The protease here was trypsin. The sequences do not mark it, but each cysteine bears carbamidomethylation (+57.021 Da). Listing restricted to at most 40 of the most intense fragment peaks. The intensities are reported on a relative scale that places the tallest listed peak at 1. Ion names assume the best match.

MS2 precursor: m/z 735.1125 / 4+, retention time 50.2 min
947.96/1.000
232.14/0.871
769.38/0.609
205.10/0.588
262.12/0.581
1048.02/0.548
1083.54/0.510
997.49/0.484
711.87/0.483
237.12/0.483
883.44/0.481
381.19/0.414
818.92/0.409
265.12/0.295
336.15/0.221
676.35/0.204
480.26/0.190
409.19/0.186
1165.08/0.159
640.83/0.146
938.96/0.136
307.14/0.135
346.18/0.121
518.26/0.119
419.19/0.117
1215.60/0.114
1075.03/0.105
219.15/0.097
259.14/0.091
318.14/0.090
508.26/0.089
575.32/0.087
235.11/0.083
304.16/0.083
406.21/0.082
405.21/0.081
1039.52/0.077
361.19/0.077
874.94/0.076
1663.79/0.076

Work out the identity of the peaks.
{"232.14": "y2 +GR", "575.32": "y10++", "640.83": "y11++ +M", "676.35": "y12++ +A", "711.87": "y13++ +A", "769.38": "y14++ +D", "818.92": "y15++ +V", "883.44": "y16++ +E", "947.96": "y17++ +E", "997.49": "y18++ +V", "1048.02": "y19++ +T", "1083.54": "y20++ +A", "1215.60": "y22++ +TY", "205.10": "b2 +GF", "262.12": "b3 +G", "409.19": "b4 +F", "508.26": "b5 +V", "938.96": "y17-H2O++", "1075.03": "y20-NH3++", "381.19": "a4", "480.26": "a5", "235.11": "internal YA", "237.12": "internal TY-CO", "265.12": "internal TY", "304.16": "internal GFV", "318.14": "internal TYA-H2O", "336.15": "internal TYA", "405.21": "internal GFVT"}

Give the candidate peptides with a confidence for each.
GFGFVTYATVEEVDAAMNARPHKVDGR [confident, 99%]

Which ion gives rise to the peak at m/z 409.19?
m/z 409.19 is assigned as b4, that is, the first 4 residues (GFGF), charge 1+.

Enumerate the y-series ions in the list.
y2, y10, y11, y12, y13, y14, y15, y16, y17, y18, y19, y20 and y22.